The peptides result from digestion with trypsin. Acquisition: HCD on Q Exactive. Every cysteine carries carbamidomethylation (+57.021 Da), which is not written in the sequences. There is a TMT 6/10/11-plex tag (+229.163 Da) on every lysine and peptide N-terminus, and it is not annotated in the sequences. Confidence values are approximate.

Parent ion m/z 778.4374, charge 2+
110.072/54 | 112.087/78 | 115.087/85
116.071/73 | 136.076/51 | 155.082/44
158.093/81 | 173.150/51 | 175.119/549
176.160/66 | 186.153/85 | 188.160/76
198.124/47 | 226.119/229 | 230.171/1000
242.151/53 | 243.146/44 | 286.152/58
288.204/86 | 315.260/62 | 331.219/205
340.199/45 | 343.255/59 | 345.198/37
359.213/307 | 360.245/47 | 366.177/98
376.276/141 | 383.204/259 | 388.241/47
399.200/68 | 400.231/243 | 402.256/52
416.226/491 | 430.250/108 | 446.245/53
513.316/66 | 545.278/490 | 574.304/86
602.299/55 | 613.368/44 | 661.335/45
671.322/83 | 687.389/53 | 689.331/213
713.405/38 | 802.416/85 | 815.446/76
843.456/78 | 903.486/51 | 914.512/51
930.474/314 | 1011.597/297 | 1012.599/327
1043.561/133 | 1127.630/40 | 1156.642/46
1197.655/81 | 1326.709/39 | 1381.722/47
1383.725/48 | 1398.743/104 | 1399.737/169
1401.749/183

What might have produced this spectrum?
  EADGSLQLLPQR, secure

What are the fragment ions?
112.09: immonium R-NH3; 158.09: y1-NH3; 175.12: y1; 198.12: int(PQ-CO); 226.12: int(PQ); 230.17: cleaved tag; 242.15: int(LQ); 286.15: y2-NH3; 331.22: a1; 359.21: b1; 383.20: y3-NH3; 400.23: y3; 402.26: a2; 430.25: b2; 513.32: y4; 545.28: b3; 574.30: a4; 602.30: b4; 661.34: a5; 671.32: b5-H2O; 689.33: b5; 802.42: b6; 930.47: b7; 1011.60: y9; 1012.60: y9 isotope; 1043.56: b8; 1156.64: b9; 1197.66: y11

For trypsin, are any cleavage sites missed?
None.

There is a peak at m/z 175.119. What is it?
The signal at m/z 175.119 is annotated y1: the last residue (R), charge 1+.